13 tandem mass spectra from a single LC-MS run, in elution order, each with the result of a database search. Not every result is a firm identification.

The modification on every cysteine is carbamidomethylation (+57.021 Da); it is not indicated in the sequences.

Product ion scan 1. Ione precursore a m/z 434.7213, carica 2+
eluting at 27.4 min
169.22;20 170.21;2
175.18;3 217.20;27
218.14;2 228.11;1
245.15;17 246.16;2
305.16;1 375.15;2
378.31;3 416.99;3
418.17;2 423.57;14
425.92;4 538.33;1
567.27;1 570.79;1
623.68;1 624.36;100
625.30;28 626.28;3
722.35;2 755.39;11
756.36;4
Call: LMGEYQK
How sure: very high, 99%
Fragment annotation: 624.36 [y5]; 625.30 [y5 M+1]; 217.20 [a2]; 245.15 [b2]; 755.39 [y6]; 425.92 [parent-H2O 2+]; 756.36 [y6 M+1]; 378.31 [y6 2+]; 722.35 [b6]

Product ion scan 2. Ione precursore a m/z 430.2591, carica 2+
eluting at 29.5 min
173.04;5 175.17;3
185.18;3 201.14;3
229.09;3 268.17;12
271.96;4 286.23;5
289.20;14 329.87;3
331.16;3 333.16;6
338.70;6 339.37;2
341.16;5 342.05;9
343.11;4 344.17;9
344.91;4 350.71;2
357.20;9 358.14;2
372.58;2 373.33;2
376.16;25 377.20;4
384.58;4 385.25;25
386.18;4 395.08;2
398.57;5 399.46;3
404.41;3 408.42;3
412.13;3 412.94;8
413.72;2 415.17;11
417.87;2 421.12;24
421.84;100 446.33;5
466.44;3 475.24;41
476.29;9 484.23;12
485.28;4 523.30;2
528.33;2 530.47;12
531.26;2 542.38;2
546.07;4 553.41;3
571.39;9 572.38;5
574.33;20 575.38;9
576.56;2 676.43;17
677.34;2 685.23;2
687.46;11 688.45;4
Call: ATLVVSGGR
How sure: very high, 99%
Fragment annotation: 475.24 [y5]; 385.25 [b4]; 376.16 [y4]; 421.12 [parent-H2O 2+]; 574.33 [y6]; 289.20 [y3]; 268.17 [b3-H2O]; 484.23 [b5]; 687.46 [y7]; 344.17 [y7 2+]; 476.29 [y5 M+1]; 571.39 [b6]; 575.38 [y6 M+1]; 357.20 [a4]; 173.04 [b2]; 286.23 [b3]; 386.18 [b4 M+1]; 688.45 [y7 M+1]; 485.28 [b5 M+1]; 377.20 [y4 M+1]; 553.41 [b6-H2O]; 175.17 [y1]

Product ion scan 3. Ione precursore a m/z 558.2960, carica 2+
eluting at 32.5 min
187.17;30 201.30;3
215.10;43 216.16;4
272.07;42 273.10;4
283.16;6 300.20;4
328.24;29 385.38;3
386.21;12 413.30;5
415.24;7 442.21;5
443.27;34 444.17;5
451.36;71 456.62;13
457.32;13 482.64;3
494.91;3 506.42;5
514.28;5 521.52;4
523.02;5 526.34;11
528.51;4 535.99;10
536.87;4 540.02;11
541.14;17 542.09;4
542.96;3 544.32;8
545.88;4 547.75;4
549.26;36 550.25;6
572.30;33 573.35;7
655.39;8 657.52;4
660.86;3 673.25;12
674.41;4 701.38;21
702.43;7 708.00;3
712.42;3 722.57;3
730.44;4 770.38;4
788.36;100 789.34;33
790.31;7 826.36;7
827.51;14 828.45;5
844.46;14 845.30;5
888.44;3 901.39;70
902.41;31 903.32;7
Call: TLISEEGNPR
How sure: very high, 99%
Fragment annotation: 788.36 [y7]; 451.36 [y8 2+]; 901.39 [y8]; 215.10 [b2]; 272.07 [y2]; 549.26 [parent-H2O 2+]; 443.27 [y4]; 789.34 [y7 M+1]; 572.30 [y5]; 902.41 [y8 M+1]; 187.17 [a2]; 328.24 [b3]; 701.38 [y6]; 844.46 [b8]; 827.51 [b8-NH3]; 673.25 [b6]; 386.21 [y3]; 526.34 [b5-H2O]; 544.32 [b5]; 655.39 [b6-H2O]; 573.35 [y5 M+1]; 826.36 [b8-H2O]; 415.24 [b4]; 828.45 [b8-NH3 M+1]; 444.17 [y4 M+1]; 845.30 [b8 M+1]; 730.44 [b7]; 674.41 [b6 M+1]; 770.38 [y7-H2O]; 300.20 [a3]; 712.42 [b7-H2O]

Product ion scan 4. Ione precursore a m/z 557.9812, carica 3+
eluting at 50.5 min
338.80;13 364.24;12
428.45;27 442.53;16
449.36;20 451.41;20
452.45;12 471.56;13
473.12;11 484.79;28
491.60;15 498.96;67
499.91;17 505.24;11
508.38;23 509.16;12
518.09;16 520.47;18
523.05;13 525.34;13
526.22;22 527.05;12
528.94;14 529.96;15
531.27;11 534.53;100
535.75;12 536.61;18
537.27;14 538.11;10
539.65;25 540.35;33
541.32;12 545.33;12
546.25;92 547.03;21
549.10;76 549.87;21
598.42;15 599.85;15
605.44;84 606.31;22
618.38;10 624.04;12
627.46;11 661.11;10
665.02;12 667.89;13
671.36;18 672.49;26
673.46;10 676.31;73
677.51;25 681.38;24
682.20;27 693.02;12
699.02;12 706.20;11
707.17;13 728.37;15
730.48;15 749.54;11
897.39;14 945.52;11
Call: IRDGGVLADVAPTM(ox)LK
How sure: high, 90%
Fragment annotation: 534.53 [b11 2+]; 605.44 [y5]; 676.31 [y6]; 498.96 [b10 2+]; 677.51 [y6 M+1]; 508.38 [y4]; 606.31 [y5 M+1]; 449.36 [b9 2+]; 598.42 [b6]; 897.39 [b9]; 707.17 [b14 2+]

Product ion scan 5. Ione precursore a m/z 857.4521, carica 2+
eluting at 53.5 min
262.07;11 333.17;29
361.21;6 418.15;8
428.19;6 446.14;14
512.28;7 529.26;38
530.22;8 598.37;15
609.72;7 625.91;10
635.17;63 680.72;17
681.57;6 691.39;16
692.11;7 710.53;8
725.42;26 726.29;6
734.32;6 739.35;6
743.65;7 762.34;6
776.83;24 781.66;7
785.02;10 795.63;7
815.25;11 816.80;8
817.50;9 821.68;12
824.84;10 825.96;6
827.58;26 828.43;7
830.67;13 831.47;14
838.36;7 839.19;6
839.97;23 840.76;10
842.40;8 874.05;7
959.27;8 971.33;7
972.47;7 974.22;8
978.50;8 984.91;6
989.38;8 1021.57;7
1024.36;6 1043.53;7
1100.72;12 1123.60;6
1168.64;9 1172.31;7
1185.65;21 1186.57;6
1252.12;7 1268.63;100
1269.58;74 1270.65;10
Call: FNALPAGSCAPVPASVR
How sure: very high, 99%
Fragment annotation: 1268.63 [y13]; 1269.58 [y13 M+1]; 635.17 [y13 2+]; 529.26 [y5]; 333.17 [b3]; 725.42 [y7]; 1185.65 [b12]; 691.39 [y14 2+]; 446.14 [b4]; 1100.72 [y11]; 262.07 [b2]; 625.91 [y13-H2O 2+]; 530.22 [y5 M+1]; 989.38 [b10]; 418.15 [a4]; 972.47 [b10-NH3]; 512.28 [y5-NH3]; 1043.53 [y10]; 361.21 [y3]; 1186.57 [b12 M+1]; 726.29 [y7 M+1]; 428.19 [b4-H2O]

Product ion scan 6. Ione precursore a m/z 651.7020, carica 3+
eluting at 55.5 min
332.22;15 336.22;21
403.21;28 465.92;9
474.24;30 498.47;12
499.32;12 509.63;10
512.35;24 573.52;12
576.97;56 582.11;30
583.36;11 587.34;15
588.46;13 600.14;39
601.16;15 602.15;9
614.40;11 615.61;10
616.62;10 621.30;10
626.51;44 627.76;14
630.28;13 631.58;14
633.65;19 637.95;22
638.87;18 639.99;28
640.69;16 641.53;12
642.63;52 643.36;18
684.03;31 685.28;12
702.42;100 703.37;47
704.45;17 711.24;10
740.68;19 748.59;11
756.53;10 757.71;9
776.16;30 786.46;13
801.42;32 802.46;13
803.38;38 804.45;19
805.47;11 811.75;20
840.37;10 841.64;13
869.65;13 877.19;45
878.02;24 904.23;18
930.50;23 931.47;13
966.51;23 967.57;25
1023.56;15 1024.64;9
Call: SLAGLKAPEGVEVDLAAGQK
How sure: very high, 99%
Fragment annotation: 702.42 [y7]; 576.97 [b12 2+]; 703.37 [y7 M+1]; 877.19 [y18 2+]; 626.51 [b13 2+]; 801.42 [y8]; 684.03 [b14 2+]; 776.16 [b16 2+]; 474.24 [y5]; 403.21 [y4]; 512.35 [b11 2+]; 930.50 [y9]; 740.68 [b15 2+]; 904.23 [b19 2+]; 587.34 [y6]; 332.22 [y3]; 1023.56 [b11]; 802.46 [y8 M+1]; 931.47 [y9 M+1]; 841.64 [y17 2+]; 756.53 [y15 2+]; 1024.64 [b11 M+1]; 465.92 [y9 2+]

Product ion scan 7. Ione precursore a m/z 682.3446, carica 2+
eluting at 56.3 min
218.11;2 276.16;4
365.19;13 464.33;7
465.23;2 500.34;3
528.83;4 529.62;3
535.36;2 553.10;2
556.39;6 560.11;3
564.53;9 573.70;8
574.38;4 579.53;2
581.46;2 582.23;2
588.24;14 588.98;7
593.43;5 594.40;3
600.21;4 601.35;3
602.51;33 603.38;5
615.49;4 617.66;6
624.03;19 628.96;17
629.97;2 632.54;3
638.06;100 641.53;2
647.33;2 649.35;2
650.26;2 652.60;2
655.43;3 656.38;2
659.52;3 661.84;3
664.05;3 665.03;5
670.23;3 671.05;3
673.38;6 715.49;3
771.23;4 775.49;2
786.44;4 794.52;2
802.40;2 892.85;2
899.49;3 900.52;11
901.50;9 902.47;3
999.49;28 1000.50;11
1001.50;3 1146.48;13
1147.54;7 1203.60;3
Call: AYQAHLSEVFGAA
How sure: very high, 99%
Fragment annotation: 638.06 [b12 2+ or y12-H2O 2+]; 602.51 [b11 2+]; 999.49 [b9]; 628.96 [b12-H2O 2+]; 365.19 [y4]; 1146.48 [b10]; 1000.50 [b9 M+1]; 900.52 [b8]; 573.70 [b10 2+]; 464.33 [y5]; 1147.54 [b10 M+1]; 1203.60 [b11]; 465.23 [y5 M+1]; 218.11 [y3]; 775.49 [y8-H2O]

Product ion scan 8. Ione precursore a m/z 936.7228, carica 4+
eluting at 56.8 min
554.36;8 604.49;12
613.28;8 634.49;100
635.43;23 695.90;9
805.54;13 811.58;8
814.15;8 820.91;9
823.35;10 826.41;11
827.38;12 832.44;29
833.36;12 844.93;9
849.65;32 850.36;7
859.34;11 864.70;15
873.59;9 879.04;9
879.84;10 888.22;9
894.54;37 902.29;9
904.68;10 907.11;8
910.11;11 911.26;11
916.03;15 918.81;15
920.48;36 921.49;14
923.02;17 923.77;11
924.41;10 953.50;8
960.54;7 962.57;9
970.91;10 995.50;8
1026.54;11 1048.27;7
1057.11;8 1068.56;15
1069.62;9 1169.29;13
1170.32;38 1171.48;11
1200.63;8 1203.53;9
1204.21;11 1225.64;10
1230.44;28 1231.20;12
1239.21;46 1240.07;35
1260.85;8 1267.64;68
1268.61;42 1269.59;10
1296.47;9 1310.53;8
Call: HTNSCFFTMVALDENRKPTQVPPLQPTTEQEK
How sure: high, 90%
Fragment annotation: 634.49 [y5 or y11 2+]; 1267.64 [y11]; 1239.21 [b21 2+]; 1268.61 [y11 M+1]; 1170.32 [y10]; 894.54 [b7]; 832.44 [y7]; 833.36 [y7 M+1]; 827.38 [b14 2+]; 1171.48 [y10 M+1]; 1026.54 [b17 2+]; 1225.64 [b10]; 962.57 [b16 2+]; 1296.47 [b11]; 613.28 [b10 2+]; 995.50 [b8]; 960.54 [y8]

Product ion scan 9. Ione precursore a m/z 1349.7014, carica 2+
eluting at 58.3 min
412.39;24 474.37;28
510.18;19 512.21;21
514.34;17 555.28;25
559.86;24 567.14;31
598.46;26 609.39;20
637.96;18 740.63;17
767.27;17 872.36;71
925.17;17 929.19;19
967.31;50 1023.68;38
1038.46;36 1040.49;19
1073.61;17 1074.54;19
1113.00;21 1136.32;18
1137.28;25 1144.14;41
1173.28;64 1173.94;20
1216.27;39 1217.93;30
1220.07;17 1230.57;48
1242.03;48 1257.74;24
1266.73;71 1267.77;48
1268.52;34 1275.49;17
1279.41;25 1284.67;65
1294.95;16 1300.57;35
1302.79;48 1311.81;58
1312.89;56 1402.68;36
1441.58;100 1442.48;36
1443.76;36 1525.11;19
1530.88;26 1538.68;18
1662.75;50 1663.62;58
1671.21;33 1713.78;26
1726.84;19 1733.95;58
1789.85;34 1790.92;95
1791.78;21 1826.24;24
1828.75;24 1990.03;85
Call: GALIGAAVGGAAGAGYGYYADKQEAQLR
How sure: low, 60%
Fragment annotation: 1441.58 [y12]; 872.36 [y7]; 1144.14 [y23 2+]; 1023.68 [y20 2+]; 1442.48 [y12 M+1]; 1789.85 [y16]; 598.46 [y5-H2O]; 412.39 [b5]; 1257.74 [b16]; 1040.49 [y9-H2O]; 767.27 [b10]; 1220.07 [y25-H2O 2+]

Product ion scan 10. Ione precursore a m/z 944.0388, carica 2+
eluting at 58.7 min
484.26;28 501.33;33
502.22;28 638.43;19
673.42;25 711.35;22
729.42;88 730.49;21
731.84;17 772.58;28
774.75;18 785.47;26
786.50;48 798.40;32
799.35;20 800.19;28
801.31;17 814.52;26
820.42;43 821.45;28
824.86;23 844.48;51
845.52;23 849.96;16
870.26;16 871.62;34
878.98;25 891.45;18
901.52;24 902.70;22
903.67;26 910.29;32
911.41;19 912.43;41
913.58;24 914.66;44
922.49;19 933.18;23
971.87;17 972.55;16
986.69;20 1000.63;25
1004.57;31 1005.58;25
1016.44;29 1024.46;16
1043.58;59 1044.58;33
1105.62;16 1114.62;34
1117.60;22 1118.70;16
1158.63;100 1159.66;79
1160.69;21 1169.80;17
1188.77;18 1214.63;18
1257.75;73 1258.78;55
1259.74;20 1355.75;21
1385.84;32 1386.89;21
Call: TSELAKVDGDVVTLQALK
How sure: very high, 99%
Fragment annotation: 1158.63 [y11]; 729.42 [b7]; 1159.66 [y11 M+1]; 1257.75 [y12]; 1043.58 [y10]; 1258.78 [y12 M+1]; 844.48 [b8]; 871.62 [y8]; 1044.58 [y10 M+1]; 1385.84 [y13]; 1016.44 [b10]; 772.58 [y7]; 484.26 [b5-H2O]; 785.47 [y15 2+]; 673.42 [y6]; 901.52 [b9]; 845.52 [b8 M+1]; 711.35 [b7-H2O]; 730.49 [b7 M+1]; 1386.89 [y13 M+1]; 986.69 [y9]; 1214.63 [b12]; 849.96 [y16 2+]

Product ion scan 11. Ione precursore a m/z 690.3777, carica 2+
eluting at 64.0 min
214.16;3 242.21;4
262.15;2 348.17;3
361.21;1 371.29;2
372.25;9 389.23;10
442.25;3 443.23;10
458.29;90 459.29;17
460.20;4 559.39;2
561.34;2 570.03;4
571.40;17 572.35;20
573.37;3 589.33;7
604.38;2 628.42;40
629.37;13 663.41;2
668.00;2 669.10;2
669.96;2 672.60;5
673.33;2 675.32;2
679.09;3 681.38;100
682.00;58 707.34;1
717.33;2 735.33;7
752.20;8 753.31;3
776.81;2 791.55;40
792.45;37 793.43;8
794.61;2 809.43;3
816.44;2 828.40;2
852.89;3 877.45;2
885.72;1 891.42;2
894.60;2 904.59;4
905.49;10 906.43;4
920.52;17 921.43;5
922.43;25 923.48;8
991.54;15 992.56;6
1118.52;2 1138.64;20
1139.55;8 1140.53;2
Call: QLFAEYGLPVSR
How sure: very high, 99%
Fragment annotation: 681.38 [parent-H2O 2+]; 458.29 [y4]; 628.42 [y6]; 791.55 [y7]; 922.43 [b8]; 1138.64 [y10]; 572.35 [b5-NH3]; 571.40 [y5]; 459.29 [y4 M+1]; 920.52 [y8]; 991.54 [y9]; 629.37 [y6 M+1]; 389.23 [b3]; 905.49 [b8-NH3]; 443.23 [b4-NH3]; 372.25 [b3-NH3]; 1139.55 [y10 M+1]; 923.48 [b8 M+1]; 589.33 [b5]; 735.33 [b6-NH3]; 992.56 [y9 M+1]; 921.43 [y8 M+1]; 906.43 [b8-NH3 M+1]; 570.03 [y10 2+]; 904.59 [b8-H2O]; 242.21 [b2]; 573.37 [b5-NH3 M+1]; 809.43 [b7]; 442.25 [b4-H2O]; 214.16 [a2]; 262.15 [y2]; 561.34 [a5]

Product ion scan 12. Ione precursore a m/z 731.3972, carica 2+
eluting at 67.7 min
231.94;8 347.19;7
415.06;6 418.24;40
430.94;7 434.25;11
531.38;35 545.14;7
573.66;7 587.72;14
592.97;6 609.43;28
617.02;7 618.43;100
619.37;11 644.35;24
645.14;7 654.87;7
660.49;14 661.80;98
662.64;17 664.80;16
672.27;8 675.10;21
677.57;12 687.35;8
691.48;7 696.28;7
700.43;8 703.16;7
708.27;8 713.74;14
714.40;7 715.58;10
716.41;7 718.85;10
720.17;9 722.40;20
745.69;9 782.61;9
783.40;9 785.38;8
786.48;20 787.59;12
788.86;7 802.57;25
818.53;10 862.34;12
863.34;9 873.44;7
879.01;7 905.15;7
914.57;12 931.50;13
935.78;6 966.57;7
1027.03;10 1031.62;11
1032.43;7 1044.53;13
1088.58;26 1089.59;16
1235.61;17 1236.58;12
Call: LLFGNDSALLADGR
How sure: very high, 99%
Fragment annotation: 618.43 [y12 2+]; 418.24 [y4]; 531.38 [y5]; 1088.58 [y11]; 802.57 [y8]; 644.35 [y6]; 675.10 [y13 2+]; 722.40 [parent-H2O 2+]; 1235.61 [y12]; 1089.59 [y11 M+1]; 660.49 [b6]; 1044.53 [b10]; 931.50 [b9]; 1236.58 [y12 M+1]; 914.57 [b9-NH3]; 1031.62 [y10]; 715.58 [y7]; 818.53 [b8]; 231.94 [y2]; 785.38 [y8-NH3]; 347.19 [y3]; 1032.43 [y10 M+1]

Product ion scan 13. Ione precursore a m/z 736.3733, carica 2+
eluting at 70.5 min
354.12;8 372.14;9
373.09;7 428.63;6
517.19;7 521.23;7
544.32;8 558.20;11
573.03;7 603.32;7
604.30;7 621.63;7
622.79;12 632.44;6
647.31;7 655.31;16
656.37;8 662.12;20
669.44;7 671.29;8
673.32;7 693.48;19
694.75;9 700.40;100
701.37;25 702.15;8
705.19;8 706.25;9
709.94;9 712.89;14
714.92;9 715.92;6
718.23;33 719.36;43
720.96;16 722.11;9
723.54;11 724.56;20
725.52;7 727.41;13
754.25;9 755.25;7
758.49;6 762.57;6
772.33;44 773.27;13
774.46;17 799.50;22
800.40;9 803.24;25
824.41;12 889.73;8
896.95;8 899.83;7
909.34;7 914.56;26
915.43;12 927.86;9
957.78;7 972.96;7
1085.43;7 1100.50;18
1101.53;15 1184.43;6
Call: GADGAWDVPSLDLR
How sure: high, 90%
Fragment annotation: 700.40 [y6]; 772.33 [b8]; 914.56 [y8]; 701.37 [y6 M+1]; 799.50 [y7]; 1100.50 [y9]; 655.31 [b7-H2O]; 1101.53 [y9 M+1]; 773.27 [b8 M+1]; 727.41 [parent-H2O 2+]; 915.43 [y8 M+1]; 558.20 [b6]; 754.25 [b8-H2O]; 800.40 [y7 M+1]; 372.14 [b5]; 656.37 [b7-H2O M+1]; 354.12 [b5-H2O]; 673.32 [b7]; 603.32 [y5]; 1184.43 [b12]

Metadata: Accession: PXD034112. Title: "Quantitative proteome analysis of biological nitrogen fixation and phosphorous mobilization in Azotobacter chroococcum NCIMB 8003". Recorded for this sample: organism: Azotobacter chroococcum; strain: NCIMB 8003; material: cells. The protease used was trypsin. Instrument: Orbitrap Fusion (fragmentation by CID). Fragment tolerance: 0.5 m/z.